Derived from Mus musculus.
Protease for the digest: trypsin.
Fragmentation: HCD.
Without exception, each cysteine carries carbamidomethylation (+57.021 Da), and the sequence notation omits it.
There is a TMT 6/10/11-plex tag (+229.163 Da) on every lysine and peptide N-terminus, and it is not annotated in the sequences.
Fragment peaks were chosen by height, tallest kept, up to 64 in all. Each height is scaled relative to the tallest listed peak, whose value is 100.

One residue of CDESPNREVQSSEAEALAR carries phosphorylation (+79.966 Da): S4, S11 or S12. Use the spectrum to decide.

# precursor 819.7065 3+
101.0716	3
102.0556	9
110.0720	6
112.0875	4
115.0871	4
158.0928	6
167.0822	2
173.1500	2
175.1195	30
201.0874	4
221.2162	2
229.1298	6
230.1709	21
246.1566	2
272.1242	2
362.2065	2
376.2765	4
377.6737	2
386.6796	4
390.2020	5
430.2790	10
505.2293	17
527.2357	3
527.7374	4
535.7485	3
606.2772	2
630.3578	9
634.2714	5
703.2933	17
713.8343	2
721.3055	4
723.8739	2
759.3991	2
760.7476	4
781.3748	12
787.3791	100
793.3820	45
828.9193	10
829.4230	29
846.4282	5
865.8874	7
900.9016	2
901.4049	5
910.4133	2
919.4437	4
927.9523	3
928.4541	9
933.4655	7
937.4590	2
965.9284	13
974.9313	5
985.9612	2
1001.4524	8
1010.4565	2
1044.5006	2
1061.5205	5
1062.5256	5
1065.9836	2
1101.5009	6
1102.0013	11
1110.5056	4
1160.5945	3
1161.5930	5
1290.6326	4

The position is S4, as in CDES[Phospho]PNREVQSSEAEALAR. The signal assigned to y15++ at 828.9193, y9 at 933.4655 and y10 at 1061.5205 is compatible with S4 and not with S11. y15++ at 828.9193, y9 at 933.4655 and y10 at 1061.5205 can be matched with the modification on S4, but not with it on S12.

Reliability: 99%
Fragment matches: 175.1195 y1, 246.1566 y2, 430.2790 y4, 630.3578 y6, 759.3991 y7, 846.4282 y8, 933.4655 y9, 1061.5205 y10, 1160.5945 y11, 828.9193 y15++, 390.2020 b1, 505.2293 b2, 634.2714 b3, 158.0928 y1-NH3, 229.1298 y2-NH3, 1044.5006 y10-NH3, 927.9523 y17-H3PO4++, 703.2933 b4-H3PO4, 535.7485 b7-H3PO4++, 713.8343 b10-H3PO4++, 900.9016 b14-H3PO4++, 362.2065 a1, 606.2772 a3, 272.1242 int. AEA, 101.0716 imm(Q), 102.0556 imm(E), 112.0875 imm(R-NH3), 230.1709 whole tag, 1062.5256 y10 13C